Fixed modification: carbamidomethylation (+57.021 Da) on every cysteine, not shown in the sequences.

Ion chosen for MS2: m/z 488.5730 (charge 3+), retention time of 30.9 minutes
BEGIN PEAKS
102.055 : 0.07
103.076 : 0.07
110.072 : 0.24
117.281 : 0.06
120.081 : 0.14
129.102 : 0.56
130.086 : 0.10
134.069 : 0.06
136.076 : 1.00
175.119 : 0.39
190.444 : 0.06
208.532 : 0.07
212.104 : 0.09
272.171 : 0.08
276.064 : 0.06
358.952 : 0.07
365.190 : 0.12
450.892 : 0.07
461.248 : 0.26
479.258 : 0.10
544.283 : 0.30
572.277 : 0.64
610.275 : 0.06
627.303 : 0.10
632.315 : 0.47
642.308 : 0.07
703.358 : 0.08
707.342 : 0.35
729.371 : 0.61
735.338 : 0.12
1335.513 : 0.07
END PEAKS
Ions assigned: 175.119 = y1 | 272.171 = y2 | 632.315 = y5 | 729.371 = y6 | 365.190 = y6^2 | 572.277 = b5 | 735.338 = b6 | 544.283 = a5 | 707.342 = a6 | 102.055 = immonium E | 136.076 = immonium Y
Likeliest peptide: RTEGQYPSICPR
Conf.: fairly confident, 90%
Formula: C61H98N20O20S
Calculated monoisotopic mass: 1462.6987 Da
Precursor error: -1.0 ppm
Matched intensity: 63%
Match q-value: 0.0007
Organism: Homo sapiens
Neutral mass: 1462.697 Da

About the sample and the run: Source species: Homo sapiens. Sample conditions: run type: fraction series; material: kidney cortex biopsy, pooled; fraction: gel slice 05. enzyme=trypsin. MS used: Q Exactive HF.